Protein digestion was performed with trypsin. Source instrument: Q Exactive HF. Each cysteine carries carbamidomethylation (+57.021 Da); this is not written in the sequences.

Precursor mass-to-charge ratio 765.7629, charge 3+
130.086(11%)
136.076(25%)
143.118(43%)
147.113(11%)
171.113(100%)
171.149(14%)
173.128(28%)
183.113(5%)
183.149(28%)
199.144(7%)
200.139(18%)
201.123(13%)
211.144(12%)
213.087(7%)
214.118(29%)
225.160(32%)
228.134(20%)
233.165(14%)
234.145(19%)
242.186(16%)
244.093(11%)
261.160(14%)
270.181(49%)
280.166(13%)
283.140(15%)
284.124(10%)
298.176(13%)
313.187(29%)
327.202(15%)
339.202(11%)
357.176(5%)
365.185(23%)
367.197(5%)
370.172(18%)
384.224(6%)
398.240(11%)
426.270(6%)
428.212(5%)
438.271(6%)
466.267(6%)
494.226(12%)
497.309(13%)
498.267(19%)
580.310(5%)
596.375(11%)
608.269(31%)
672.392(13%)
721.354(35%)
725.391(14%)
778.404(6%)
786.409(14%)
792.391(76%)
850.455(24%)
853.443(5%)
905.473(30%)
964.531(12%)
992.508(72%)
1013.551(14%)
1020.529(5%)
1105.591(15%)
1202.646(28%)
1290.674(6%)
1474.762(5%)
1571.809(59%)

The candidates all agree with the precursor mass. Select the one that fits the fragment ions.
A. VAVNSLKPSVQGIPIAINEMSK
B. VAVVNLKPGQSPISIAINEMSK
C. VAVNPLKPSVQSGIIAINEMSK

B, peptide VAVVNLKPGQSPISIAINEMSK.

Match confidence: confident
Peak labels:
- 130.086: y1-NH3
- 143.118: a2
- 147.113: y1
- 171.113: b2
- 171.149: int(VV-CO)
- 173.128: int(IS-CO)
- 183.113: int(IS-H2O)
- 183.149: int(PI-CO)
- 199.144: int(VV)
- 200.139: int(NL-CO)
- 201.123: int(IS)
- 211.144: int(PI)
- 214.118: int(VN)
- 228.134: int(NL)
- 234.145: y2
- 242.186: a3
- 244.093: int(NE)
- 270.181: b3
- 280.166: int(SPI-H2O)
- 283.140: int(PGQ)
- 298.176: int(SPI)
- 313.187: int(VVN)
- 327.202: int(VNL)
- 357.176: int(INE)
- 365.185: y3
- 370.172: int(PGQS)
- 384.224: int(AVVN)
- 426.270: int(VVNL)
- 428.212: int(AINE)
- 466.267: b5-NH3
- 494.226: y4
- 580.310: int(PGQSPI)
- 596.375: b6
- 608.269: y5
- 721.354: y6
- 786.409: y15++
- 792.391: y7
- 850.455: y16++
- 905.473: y8
- 992.508: y9
- 1013.551: y19++
- 1105.591: y10
- 1202.646: y11
- 1474.762: y14
- 1571.809: y15